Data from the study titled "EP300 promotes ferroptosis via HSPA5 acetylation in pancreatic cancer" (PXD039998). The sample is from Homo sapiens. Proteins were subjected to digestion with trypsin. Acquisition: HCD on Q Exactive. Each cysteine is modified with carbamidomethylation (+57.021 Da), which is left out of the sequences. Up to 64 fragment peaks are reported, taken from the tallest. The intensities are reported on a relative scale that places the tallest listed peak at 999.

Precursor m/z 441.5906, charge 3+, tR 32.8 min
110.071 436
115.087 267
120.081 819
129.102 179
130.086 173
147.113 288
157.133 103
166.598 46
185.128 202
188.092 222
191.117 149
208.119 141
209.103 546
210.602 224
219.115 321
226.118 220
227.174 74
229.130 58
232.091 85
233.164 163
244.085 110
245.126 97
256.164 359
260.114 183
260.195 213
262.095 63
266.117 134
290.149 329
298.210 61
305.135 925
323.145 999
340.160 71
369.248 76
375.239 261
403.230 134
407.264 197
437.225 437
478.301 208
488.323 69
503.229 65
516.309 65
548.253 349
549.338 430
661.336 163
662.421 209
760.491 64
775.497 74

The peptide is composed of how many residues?
12 amino acid residues.

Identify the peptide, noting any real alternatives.
HANPQLLAAFIK (confident)

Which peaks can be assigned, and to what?
147.113 (y1), 260.195 (y2), 407.264 (y3), 478.301 (y4), 549.338 (y5), 662.421 (y6), 775.497 (y7), 209.103 (b2), 323.145 (b3), 210.602 (b4++), 548.253 (b5), 661.336 (b6), 129.102 (y1-H2O), 130.086 (y1-NH3), 305.135 (b3-H2O), 266.117 (b5-NH3++), 157.133 (int. LA-CO), 185.128 (int. LA), 226.118 (int. PQ), 227.174 (int. LL), 256.164 (int. LAA), 290.149 (int. AAF), 298.210 (int. LLA), 340.160 (int. NPQ), 369.248 (int. LLAA), 403.230 (int. LAAF), 110.071 (imm H), 120.081 (imm F)

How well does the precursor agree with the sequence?
Compared with the calculated m/z (441.5908), the error amounts to -0.5 ppm.

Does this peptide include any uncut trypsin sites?
Missed sites: 0.